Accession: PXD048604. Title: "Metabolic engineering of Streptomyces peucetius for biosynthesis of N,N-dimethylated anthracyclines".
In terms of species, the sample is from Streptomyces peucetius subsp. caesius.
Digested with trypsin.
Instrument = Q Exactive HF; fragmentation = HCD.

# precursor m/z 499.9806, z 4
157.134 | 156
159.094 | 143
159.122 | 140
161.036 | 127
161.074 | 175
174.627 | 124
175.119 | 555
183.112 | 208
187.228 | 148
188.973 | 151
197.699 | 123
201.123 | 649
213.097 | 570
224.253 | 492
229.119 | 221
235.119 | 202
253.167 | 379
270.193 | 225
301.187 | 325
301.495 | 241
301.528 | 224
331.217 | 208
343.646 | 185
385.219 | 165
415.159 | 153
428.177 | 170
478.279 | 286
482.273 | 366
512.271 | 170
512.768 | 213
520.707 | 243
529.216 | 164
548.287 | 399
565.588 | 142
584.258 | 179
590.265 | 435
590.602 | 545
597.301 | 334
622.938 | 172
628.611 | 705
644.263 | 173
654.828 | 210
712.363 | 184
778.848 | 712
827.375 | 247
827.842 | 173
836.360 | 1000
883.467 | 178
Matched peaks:
y(2) 213.097
y(4) 415.159
y(6)(2+) 343.646
y(10)(2+) 529.216
y(12)(2+) 644.263
y(16)(3+) 590.265
y(17)(3+) 628.611
b(2) 229.119
y(10)-17(2+) 520.707
a(2) 201.123
internal DIR 385.219
internal DIRP 482.273
y(16)(3+) 13C 590.602
Top candidate: IDIRPDTEQGADRDSDHG [90%]
Modifications: none | Chemical formula: C79H125N27O34 | Calculated mass: 1995.8882 Da | Mass error: +2.5 ppm | Bond coverage: 7 of 17 | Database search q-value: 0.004 | Neutral mass: 1995.893 Da | Order taken from the database: I3-D6, T7-E8, Q9-D12, R13-D14, S15-D16, H17-G18